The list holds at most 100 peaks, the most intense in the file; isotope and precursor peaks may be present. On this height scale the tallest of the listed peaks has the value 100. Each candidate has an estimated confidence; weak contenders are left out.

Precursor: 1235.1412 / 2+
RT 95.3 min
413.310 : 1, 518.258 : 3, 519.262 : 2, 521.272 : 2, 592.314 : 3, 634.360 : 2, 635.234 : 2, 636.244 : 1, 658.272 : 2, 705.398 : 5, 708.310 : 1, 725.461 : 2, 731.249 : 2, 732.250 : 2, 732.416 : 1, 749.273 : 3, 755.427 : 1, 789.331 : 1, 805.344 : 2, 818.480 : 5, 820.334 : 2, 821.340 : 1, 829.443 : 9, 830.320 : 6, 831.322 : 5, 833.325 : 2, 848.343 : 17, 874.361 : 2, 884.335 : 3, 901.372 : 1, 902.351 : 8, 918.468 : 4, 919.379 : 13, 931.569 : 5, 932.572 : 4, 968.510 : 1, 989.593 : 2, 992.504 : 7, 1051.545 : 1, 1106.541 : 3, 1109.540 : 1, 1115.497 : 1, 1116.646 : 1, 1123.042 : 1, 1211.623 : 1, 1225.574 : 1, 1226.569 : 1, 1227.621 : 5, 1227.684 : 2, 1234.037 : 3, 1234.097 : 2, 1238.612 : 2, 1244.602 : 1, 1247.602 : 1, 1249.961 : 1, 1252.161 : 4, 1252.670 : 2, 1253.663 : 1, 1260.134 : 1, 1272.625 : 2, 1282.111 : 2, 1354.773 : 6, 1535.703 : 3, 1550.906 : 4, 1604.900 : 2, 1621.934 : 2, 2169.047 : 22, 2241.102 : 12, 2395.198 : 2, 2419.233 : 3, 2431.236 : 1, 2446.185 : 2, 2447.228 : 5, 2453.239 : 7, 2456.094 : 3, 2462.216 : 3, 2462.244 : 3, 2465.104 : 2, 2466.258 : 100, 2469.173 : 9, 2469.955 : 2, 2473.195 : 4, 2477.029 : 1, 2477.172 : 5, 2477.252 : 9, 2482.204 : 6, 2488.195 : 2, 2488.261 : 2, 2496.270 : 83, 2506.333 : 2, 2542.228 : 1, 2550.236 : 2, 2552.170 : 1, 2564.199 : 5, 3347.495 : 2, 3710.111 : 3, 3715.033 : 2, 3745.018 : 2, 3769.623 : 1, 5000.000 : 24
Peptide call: NFDEENVAPVPILIDANINMLK, probability 0.90
Modified residues: none | Elemental formula: C110H177N27O35S | Bonds covered: 7 of 21 | Neutral mass: 2468.268 Da
Labelled peaks: 732.416 y6+, 918.468 y8+, 1354.773 y12+, 1550.906 y14+, 1621.934 y15+, 635.234 b5+, 749.273 b6+, 848.343 b7+, 919.379 b8+, 1115.497 b10+, 1604.900 y15-NH3+, 830.320 b7-H2O+, 901.372 b8-H2O+, 902.351 b8-NH3+, 831.322 b7-H2O+ M+1

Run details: Sample origin: Adineta vaga. The protein sample was treated with trypsin for digestion. The data come from timsTOF Pro.